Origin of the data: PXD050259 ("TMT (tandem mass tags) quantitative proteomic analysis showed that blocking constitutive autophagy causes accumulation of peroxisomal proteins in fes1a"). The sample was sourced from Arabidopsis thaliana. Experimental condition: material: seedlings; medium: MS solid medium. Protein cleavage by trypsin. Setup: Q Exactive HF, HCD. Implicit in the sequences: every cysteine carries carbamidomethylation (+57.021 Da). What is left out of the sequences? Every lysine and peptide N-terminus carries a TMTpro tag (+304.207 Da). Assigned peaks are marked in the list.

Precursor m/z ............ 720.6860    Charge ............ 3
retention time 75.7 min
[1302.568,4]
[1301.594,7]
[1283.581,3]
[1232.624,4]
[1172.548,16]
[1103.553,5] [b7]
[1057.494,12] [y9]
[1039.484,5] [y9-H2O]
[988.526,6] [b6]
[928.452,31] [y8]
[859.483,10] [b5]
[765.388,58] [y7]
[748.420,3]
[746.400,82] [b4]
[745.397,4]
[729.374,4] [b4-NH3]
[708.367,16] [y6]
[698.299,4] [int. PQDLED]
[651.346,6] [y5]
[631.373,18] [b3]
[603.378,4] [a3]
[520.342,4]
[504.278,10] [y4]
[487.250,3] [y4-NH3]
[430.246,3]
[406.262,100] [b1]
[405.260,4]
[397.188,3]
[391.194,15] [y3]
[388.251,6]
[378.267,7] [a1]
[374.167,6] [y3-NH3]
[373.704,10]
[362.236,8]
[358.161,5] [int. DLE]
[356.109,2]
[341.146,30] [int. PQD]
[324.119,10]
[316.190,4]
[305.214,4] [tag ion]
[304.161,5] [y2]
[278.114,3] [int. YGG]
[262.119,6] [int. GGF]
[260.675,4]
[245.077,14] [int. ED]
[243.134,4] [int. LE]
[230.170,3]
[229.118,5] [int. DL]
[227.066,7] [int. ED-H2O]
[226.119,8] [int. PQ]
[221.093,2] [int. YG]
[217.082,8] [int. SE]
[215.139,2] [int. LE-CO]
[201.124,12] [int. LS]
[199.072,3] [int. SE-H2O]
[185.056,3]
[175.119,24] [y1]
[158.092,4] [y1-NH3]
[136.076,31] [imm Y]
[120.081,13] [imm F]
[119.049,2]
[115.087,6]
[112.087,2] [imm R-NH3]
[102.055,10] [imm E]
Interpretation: TPQDLEDEYGGFLSER
Estimated probability: 99%
Molecular formula: C88[13C]7H143N21[15N]2O34 | Calculated monoisotopic mass: 2159.0343 Da | Observed mass: 2159.036 Da | Order not fixed by the main ion series: P2-Q3